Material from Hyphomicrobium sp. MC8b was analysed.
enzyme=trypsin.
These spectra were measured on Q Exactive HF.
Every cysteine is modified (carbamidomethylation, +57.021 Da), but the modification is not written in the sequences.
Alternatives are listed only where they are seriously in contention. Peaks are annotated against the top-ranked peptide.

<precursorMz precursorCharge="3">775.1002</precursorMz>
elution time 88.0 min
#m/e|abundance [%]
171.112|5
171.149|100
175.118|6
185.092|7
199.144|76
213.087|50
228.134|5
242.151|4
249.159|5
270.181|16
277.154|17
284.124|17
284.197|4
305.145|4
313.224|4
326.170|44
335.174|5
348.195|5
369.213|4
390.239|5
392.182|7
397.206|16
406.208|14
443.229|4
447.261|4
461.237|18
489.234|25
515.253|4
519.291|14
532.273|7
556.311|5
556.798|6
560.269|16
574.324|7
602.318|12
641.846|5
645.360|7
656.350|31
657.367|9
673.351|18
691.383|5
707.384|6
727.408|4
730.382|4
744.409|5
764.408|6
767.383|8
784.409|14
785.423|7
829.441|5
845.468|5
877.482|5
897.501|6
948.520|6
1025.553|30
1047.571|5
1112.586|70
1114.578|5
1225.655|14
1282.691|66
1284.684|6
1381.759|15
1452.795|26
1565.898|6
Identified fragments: [(171.149, "a2"), (199.144, "b2"), (1112.586, "y11"), (1282.691, "y13"), (213.087, "internal-PD"), (326.170, "internal-PDL"), (656.350, "y6"), (1025.553, "y10"), (1452.795, "y15"), (489.234, "internal-PDLY"), (673.351, "internal-PDLYIA"), (277.154, "internal-LY"), (284.124, "internal-APD"), (270.181, "b3"), (397.206, "internal-APDL"), (1381.759, "y14"), (406.208, "y4"), (1225.655, "y12"), (784.409, "y7"), (519.291, "y5"), (602.318, "internal-PDLYI"), (767.383, "y7-NH3"), (185.092, "internal-PD-CO"), (392.182, "internal-DLY"), (897.501, "y8"), (1565.898, "y16"), (556.798, "y11 2+"), (171.112, "internal-VA"), (228.134, "internal-AVG"), (249.159, "internal-LY-CO"), (390.239, "internal-LYI"), (691.383, "y14 2+"), (335.174, "y3"), (641.846, "y13 2+"), (447.261, "internal-YIAV"), (284.197, "internal-IAV"), (242.151, "internal-IQ")]
Assignment: VVAPDLYIAVGISGAIQHLAGMK (high, 99%)
Mods: none; Theoretical neutral mass: 2322.2770 Da; Error: +0.8 ppm; Share of listed intensity explained: 82%; Cleavages seen: 15 of 22; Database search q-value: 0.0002; Neutral mass: 2322.279 Da; Order not fixed by the main ion series: P4-Y7, G14-A15, G21-K23